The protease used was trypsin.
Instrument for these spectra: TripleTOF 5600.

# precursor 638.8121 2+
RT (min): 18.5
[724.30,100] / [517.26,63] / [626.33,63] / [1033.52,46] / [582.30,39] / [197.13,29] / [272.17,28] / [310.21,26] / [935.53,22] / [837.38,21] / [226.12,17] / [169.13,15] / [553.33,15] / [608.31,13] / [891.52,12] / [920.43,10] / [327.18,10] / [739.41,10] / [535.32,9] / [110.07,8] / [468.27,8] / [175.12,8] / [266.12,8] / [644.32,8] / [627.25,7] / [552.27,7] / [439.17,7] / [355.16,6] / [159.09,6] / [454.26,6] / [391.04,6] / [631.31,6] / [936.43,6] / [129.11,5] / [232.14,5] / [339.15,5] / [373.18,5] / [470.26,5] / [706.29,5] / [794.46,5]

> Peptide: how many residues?
Peptide length = 12 residues.

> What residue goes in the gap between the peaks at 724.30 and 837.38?
Here the gap is 113.08, a match for leucine or isoleucine (L/I) with its residue mass of 113.08.

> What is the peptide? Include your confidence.
GSVPVIPSTS[+79.9663]PR
Match confidence: highly likely
Close rivals: none close

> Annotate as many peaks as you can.
175.12: y1, 272.17: y2, 439.17: y3, 627.25: y5, 724.30: y6, 837.38: y7, 1033.52: y9, 517.26: y9²⁺, 553.33: b6, 626.33: y6-H3PO4, 706.29: y6-H2O, 739.41: y7-H3PO4, 935.53: y9-H3PO4, 468.27: y9-H3PO4²⁺, 226.12: b3-H2O, 535.32: b6-H2O, 197.13: internal VP, 310.21: internal PVI

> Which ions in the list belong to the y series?
y1, y2, y3, y5, y6, y7 and y9.